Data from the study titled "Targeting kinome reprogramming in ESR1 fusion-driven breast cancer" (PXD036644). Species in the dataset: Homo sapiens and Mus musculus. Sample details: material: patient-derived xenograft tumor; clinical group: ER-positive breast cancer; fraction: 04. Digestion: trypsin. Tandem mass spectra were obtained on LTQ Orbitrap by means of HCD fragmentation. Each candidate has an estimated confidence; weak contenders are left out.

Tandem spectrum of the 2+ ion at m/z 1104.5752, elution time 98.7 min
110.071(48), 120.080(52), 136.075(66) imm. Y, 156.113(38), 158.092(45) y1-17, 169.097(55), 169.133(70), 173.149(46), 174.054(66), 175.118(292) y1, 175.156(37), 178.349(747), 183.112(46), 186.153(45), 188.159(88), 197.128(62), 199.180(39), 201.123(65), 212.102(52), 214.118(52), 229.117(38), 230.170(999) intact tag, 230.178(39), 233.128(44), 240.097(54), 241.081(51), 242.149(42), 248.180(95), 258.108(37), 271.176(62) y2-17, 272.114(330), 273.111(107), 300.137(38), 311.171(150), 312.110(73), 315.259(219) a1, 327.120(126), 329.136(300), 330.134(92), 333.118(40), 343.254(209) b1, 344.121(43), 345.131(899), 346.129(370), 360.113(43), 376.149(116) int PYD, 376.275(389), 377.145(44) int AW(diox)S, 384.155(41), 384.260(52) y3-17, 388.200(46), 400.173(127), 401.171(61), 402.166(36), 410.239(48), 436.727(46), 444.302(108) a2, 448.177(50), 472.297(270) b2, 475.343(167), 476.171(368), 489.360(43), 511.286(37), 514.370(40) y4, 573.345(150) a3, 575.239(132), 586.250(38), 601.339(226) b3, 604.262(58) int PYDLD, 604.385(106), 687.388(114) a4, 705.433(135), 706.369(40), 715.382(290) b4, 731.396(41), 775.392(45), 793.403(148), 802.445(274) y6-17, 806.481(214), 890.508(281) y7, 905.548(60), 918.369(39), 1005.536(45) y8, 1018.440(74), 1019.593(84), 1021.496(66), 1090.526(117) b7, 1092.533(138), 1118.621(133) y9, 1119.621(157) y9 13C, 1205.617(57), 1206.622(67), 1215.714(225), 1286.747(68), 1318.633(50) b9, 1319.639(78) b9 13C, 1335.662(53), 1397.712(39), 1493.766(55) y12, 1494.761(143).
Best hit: (tmt)-LEENPYDLDAW(diox)SILIR
Chance of being right: 85%
Alternatives: anything else (confidence 15%)
Molecular formula: C97[13C]4H155N22[15N]O32
Backbone bonds with an ion: 9 of 15
Order not fixed by the main ion series: P5-D7, A10-S12